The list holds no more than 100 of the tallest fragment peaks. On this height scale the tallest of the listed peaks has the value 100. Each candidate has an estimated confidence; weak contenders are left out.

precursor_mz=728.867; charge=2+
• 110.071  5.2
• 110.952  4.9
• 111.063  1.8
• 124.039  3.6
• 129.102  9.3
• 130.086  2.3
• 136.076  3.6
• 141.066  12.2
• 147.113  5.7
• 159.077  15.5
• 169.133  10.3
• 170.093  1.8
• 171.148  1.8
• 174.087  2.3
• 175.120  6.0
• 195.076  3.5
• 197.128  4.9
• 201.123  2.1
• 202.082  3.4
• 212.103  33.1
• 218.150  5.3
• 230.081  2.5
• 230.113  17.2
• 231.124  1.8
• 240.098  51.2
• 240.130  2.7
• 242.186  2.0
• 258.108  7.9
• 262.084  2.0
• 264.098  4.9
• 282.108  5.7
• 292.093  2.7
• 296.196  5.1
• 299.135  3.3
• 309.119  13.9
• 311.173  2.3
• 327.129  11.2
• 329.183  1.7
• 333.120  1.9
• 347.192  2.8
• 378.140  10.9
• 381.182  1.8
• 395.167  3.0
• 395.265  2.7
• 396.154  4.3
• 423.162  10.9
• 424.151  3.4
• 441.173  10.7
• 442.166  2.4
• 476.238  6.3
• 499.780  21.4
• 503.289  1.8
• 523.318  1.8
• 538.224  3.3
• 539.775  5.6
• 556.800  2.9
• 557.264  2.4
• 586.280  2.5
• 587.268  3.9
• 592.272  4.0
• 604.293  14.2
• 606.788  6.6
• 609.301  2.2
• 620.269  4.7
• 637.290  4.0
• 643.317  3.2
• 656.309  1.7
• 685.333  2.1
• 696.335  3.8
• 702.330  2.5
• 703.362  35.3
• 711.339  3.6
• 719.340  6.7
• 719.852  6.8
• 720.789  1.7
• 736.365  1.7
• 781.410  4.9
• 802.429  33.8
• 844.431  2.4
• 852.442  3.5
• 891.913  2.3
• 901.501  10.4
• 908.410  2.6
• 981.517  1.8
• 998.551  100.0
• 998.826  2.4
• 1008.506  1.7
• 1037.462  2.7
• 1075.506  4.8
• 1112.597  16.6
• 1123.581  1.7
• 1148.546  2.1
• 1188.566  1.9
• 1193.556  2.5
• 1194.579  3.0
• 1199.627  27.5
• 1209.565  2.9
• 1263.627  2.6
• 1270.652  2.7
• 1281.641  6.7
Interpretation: (+57.02)-EASNPVVVQEEAK
Confidence in the match: uncertain, 55%
Alternatives: E(+57.02)ASNPVVVQEEAK - outside chance, 30%
Assigned peaks for the leading candidate: 147.113 is y1; 218.150 is y2; 347.192 is y3; 476.238 is y4; 604.293 is y5; 703.362 is y6; 802.429 is y7; 901.501 is y8; 998.551 is y9; 499.780 is y9++; 1112.597 is y10; 556.800 is y10++; 1199.627 is y11; 1270.652 is y12; 258.108 is b2; 129.102 is y1-H2O; 130.086 is y1-NH3; 201.123 is y2-NH3; 329.183 is y3-H2O; 586.280 is y5-H2O; 587.268 is y5-NH3; 240.098 is b2-H2O; 327.129 is b3-H2O; 441.173 is b4-H2O; 538.224 is b5-H2O; 637.290 is b6-H2O; 736.365 is b7-H2O; 159.077 is a1; 230.113 is a2; 169.133 is internal PV-CO; 174.087 is internal SN-CO; 197.128 is internal PV; 202.082 is internal SN; 212.103 is internal NP; 296.196 is internal PVV; 299.135 is internal SNP; 311.173 is internal NPV; 395.265 is internal PVVV

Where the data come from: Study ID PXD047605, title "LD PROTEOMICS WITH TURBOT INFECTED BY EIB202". Species: Scophthalmus maximus. The sample: material: liver lipid droplets; time: 48 hours post-injection; treatment: PBS injection (control). The digest was prepared with trypsin. MS2 spectra: HCD, acquired on Q Exactive HF.